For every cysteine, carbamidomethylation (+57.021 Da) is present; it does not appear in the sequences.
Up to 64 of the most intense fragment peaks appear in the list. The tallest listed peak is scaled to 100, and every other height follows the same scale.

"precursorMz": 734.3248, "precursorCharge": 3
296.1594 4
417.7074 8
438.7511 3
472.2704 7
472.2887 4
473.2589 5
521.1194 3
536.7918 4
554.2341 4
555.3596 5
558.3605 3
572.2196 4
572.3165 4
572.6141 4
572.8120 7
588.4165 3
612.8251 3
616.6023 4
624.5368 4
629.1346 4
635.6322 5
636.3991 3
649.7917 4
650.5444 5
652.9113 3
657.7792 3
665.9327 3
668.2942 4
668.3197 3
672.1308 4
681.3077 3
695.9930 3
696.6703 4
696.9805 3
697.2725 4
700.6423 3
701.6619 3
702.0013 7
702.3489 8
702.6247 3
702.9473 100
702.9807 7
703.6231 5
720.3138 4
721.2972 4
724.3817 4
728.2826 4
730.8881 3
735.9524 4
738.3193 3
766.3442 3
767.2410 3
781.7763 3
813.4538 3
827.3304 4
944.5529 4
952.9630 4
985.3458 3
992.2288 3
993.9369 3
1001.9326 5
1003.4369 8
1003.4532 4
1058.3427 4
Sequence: TPPPRPSPLEAGS(ph)DGCEEPK
Confidence: good
Calculated monoisotopic mass: 2199.9508 Da | Error: +0.8 ppm | Backbone bonds with an ion: 6 of 19 | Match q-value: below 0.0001 | Protein: Spindlin interactor and repressor of chromatin-binding protein (SPINDOC, Q9BUA3) | Species: Homo sapiens | Neutral mass: 2199.953 Da | Order taken from the database: P4-L9, G12-K20
Peak annotations:
296.1594 → b3
472.2704 → b9^2
536.7918 → b10^2
572.3165 → b11^2
700.6423 → y19^3
701.6619 → precursor-H3PO4^3
702.0013 → precursor-H3PO4^3 13C
1001.9326 → y18^2
1058.3427 → y9

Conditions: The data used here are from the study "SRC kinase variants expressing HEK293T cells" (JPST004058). The sample comes from Homo sapiens. Recorded for this sample: strain: HEK293T; material: cell lysate; extract: TiO2 phosphopeptide enrichment. Digested with trypsin.